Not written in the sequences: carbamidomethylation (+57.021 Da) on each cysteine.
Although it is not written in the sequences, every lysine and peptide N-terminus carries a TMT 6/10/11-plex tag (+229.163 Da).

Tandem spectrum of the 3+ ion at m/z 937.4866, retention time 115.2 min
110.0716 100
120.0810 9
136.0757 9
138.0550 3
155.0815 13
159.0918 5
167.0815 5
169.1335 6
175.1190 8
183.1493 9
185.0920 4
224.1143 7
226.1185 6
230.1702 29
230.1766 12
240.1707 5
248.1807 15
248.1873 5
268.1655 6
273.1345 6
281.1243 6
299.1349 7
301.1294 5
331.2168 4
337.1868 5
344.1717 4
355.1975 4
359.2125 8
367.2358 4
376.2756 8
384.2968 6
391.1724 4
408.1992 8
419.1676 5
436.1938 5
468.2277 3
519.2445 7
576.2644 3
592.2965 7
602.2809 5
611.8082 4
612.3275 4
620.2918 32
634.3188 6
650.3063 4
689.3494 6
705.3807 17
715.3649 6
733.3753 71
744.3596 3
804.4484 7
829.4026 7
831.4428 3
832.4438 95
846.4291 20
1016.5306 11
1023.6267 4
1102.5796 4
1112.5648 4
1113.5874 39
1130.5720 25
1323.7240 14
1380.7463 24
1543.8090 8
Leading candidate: ECTIVPSNHYGPIPGIPVGTMWR
Est. probability: 99%
Other candidates: none close
Error: +4.7 ppm
Share of listed intensity explained: 83%
From protein: E3 ubiquitin-protein ligase UHRF1 (UHRF1, Q96T88)
Observed mass: 2809.438 Da
Residues the ladder does not order: P6-S7, P12-I13, P14-I16, P17-V18, G19-W22
Labelled peaks: 110.0716 = immonium H; 832.4438 = b5; 733.3753 = b4; 1113.5874 = y10; 620.2918 = b3; 230.1702 = intact tag; 1130.5720 = b8; 1380.7463 = y13; 846.4291 = y7; 705.3807 = a4; 1323.7240 = y12; 155.0815 = GP internal; 1016.5306 = b7; 136.0757 = immonium Y; 175.1190 = y1; 1543.8090 = y14; 359.2125 = b1; 299.1349 = PSN internal; 519.2445 = b2; 829.4026 = y7-NH3; 804.4484 = a5; 592.2965 = a3; 281.1243 = PSN-H2O internal; 634.3188 = b9 2+; 268.1655 = GPI internal; 715.3649 = b4-H2O; 273.1345 = HY-CO internal; 301.1294 = HY internal; 159.0918 = immonium W; 602.2809 = b3-H2O; 436.1938 = PSNH internal; 167.0815 = PS-H2O internal; 367.2358 = GIPV internal; 344.1717 = y2-NH3; 1112.5648 = b8-H2O; 650.3063 = y5; 185.0920 = PS internal; 355.1975 = PVGT internal; 331.2168 = a1; 1102.5796 = a8; 576.2644 = y4-NH3; 744.3596 = b11 2+

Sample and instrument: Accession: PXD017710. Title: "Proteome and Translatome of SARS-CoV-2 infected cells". The sample analysed here came from Homo sapiens. Experimental condition: run type: fraction series; material: cells; fraction: 8. Proteins were cut into peptides with trypsin. Acquired on Q Exactive HF with HCD.